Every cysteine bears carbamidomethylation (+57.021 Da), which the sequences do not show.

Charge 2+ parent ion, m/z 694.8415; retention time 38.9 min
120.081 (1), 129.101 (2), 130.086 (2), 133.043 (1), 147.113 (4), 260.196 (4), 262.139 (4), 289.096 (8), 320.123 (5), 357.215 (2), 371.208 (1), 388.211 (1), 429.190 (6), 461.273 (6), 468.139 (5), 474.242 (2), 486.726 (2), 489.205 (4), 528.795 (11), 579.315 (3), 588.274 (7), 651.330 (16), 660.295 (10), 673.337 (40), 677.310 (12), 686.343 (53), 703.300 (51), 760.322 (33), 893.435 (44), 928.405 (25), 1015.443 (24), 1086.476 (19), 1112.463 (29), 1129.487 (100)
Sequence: (+43.01)-SSDRVDGPASNLK (moderate, 70%); else none of these (very weak, 30%)
Fragment ions:
129.101	y1-H2O+
130.086	y1-NH3+
147.113	y1+
260.196	y2+
357.215	y3-NH3+
429.190	b8++
461.273	y4+
489.205	b4+
528.795	y10++
588.274	b5+
703.300	b6+
760.322	b7+
928.405	b9+
1015.443	b10+
1112.463	b11-NH3+
1129.487	b11+

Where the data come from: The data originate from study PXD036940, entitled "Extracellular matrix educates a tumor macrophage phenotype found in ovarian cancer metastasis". Material from Homo sapiens was analysed. The sample: clinical group: ovarian cancer metastasis; extract: ECM enrichment, urea solubilization, trypsin digest. The sample was digested using trypsin. Spectra from Q Exactive.